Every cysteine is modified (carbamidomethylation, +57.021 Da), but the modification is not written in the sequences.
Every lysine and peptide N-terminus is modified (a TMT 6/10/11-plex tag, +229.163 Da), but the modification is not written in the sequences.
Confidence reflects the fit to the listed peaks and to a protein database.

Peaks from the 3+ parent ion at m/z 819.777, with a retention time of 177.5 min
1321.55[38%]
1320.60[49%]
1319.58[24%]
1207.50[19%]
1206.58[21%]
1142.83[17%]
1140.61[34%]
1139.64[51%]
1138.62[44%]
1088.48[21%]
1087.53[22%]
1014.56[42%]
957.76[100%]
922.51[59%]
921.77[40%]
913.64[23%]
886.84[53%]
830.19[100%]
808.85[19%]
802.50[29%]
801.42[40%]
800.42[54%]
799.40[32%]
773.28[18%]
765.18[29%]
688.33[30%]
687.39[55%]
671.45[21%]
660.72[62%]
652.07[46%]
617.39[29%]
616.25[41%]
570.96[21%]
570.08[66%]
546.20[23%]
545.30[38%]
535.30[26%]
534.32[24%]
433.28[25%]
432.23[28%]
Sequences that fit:
- QLTVQMM(ox)QNPQILAALQER: tentative
- QLTVQM(ox)MQNPQILAALQER: tentative
The fragments leave the site open.
Protein's organism: Homo sapiens; Measured neutral mass: 2456.309 Da
Peaks accounted for for the leading candidate: y(3) (432.23), y(4) (545.30), y(5) (616.25), y(6) (687.39), y(7) (800.42), y(8) (913.64), y(10) (1138.62), y(10)^2 (570.08), y(14)^2 (830.19), b(4) (671.45), b(5) (799.40), b(9) (1319.58), b(9)^2 (660.72), b(11)^2 (773.28), b(14)^2 (921.77), y(6) 13C (688.33)

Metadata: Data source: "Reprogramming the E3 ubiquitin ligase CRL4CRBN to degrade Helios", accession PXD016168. Source organism: Homo sapiens. Sample details: run type: fraction series; strain: Jurkat; material: cells; health: T-cell acute lymphoblastic leukemia cell line; time: 4 hours; tmt channels: vehicle (DMSO) x3, ALV1 1 µM, ALV2 1 µM; fraction: 1. The proteins had been digested by trypsin. Setup: Orbitrap Fusion Lumos, CID. The fragment scans are low resolution (about ±0.5 m/z).